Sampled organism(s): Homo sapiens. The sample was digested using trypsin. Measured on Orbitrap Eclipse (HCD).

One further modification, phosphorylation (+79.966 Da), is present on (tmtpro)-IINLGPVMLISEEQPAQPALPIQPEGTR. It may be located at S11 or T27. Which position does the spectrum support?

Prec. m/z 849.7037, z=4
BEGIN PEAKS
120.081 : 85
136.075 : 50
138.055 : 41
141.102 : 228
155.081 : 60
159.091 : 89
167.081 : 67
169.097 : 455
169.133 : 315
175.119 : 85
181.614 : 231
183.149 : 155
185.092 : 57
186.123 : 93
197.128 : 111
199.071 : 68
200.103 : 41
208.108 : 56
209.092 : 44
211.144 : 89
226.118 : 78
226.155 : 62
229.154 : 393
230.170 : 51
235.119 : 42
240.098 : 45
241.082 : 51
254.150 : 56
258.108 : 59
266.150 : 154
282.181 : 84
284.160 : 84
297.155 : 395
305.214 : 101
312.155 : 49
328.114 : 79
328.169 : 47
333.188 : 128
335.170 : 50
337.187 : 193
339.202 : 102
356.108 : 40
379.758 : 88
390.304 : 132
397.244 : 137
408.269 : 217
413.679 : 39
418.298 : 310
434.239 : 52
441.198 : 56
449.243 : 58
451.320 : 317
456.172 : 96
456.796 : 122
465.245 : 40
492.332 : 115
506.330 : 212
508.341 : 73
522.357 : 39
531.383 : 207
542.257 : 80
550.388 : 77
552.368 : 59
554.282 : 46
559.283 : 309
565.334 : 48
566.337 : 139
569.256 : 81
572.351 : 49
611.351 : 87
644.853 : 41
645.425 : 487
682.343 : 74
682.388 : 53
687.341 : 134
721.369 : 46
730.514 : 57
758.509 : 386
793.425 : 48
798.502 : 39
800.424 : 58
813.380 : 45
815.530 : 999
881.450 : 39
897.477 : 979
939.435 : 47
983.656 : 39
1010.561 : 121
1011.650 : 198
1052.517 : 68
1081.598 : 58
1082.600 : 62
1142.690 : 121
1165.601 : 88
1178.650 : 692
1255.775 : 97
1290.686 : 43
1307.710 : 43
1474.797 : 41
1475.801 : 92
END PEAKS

With the modification at S11, the peptide reads (tmtpro)-IINLGPVMLIS(ph)EEQPAQPALPIQPEGTR. Modification at S11 explains y5 at 559.283, y8 at 897.477 and y11 at 1178.650; modification at T27 does not.

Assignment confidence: 0.99
Ions assigned: 141.102 int(PA-CO), 155.081 int(GP), 169.097 int(PA), 169.133 int(PV-CO), 175.119 y1, 183.149 int(LP-CO), 197.128 int(PV), 200.103 int(AQ), 211.144 int(LP), 226.118 int(QP), 240.098 int(EQ-H2O), 254.150 int(GPV), 258.108 int(EQ), 282.181 int(PAL), 297.155 int(QPA), 305.214 intact tag, 328.169 int(PVM), 333.188 y3, 335.170 y6-H2O²⁺, 339.202 int(PIQ), 390.304 a1, 418.298 b1, 449.243 y8²⁺, 465.245 int(PAQPA), 531.383 b2, 542.257 y5-NH3, 559.283 y5, 644.853 y12-H2O²⁺, 645.425 b3, 687.341 y6, 730.514 a4, 758.509 b4, 793.425 y15-NH3²⁺, 798.502 b5-NH3, 800.424 y7, 815.530 b5, 897.477 y8, 983.656 a7, 1010.561 y9, 1011.650 b7, 1081.598 y10, 1082.600 y10+i, 1142.690 b8, 1178.650 y11, 1255.775 b9, 1474.797 y14